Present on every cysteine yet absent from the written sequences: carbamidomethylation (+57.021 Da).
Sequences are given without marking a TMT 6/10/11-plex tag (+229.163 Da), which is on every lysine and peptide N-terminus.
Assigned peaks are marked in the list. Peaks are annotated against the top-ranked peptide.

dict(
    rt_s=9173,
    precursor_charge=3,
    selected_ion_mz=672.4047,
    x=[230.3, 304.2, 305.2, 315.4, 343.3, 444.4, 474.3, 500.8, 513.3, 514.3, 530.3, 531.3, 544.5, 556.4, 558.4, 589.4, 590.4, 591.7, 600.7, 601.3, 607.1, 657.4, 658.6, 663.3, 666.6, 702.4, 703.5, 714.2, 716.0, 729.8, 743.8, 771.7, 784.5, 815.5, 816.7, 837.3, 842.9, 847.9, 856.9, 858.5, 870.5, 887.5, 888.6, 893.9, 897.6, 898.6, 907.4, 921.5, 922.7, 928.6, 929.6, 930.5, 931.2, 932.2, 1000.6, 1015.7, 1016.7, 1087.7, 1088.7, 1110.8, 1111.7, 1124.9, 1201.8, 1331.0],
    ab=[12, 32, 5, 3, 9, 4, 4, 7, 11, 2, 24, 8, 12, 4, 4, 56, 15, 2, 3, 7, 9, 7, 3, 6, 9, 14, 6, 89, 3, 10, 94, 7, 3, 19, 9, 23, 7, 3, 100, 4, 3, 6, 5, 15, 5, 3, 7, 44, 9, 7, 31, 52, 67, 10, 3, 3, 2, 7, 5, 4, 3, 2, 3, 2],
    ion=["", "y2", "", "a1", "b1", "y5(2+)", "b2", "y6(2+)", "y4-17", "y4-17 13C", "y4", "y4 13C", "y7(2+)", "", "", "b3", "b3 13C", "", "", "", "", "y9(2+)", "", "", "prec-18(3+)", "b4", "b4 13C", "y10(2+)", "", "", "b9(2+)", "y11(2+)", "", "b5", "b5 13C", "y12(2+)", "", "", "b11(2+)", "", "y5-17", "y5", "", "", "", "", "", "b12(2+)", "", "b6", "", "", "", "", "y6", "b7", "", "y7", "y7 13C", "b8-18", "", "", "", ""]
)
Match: LMDLLLSLKPEER (prob. 99%)
Calculated monoisotopic mass: 2014.1902 Da | Error: +1.0 ppm | Matched intensity: 68% | Backbone bonds with an ion: 11 of 12 | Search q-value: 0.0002 | Species: Paratrimastix pyriformis | Precursor neutral mass: 2014.192 Da | Stretches of unproven order: P10-E11

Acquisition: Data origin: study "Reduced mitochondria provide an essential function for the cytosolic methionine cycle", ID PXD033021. The sample was obtained from Paratrimastix pyriformis. Differential centrifugation fractions (9 pellets plus cytosol); SP3 trypsin digestion; TMT10plex labelling; pooled and high-pH reversed-phase fractionated into 8 fractions; nanoLC on 50 cm EASY-Spray column, Orbitrap Fusion SPS-MS3. Sample conditions: material: cells; tmt channels: differential centrifugation subcellular fractions (LOPIT). Proteins were cut into peptides with trypsin. MS2 spectra: CID, acquired on Orbitrap Fusion. Expect fragment mass errors of up to 0.5 m/z.